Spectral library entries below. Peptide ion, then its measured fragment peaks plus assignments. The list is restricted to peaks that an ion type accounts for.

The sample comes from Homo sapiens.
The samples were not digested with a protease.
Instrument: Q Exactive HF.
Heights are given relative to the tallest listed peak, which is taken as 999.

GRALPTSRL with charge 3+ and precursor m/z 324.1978
70.066; 999 (Imm-P)
74.061; 120 (Imm-T)
86.097; 809 (Imm-L/I)
214.130; 182 (b2)
257.171; 207 (a3)
285.166; 460 (b3)
318.194; 78 (precursor-H2O(3+))
370.255; 261 (a4)
375.234; 198 (y3)
398.250; 445 (b4)
476.282; 231 (y4)
555.325; 291 (y5-H2O)
573.334; 124 (y5)
How sure: high, 99%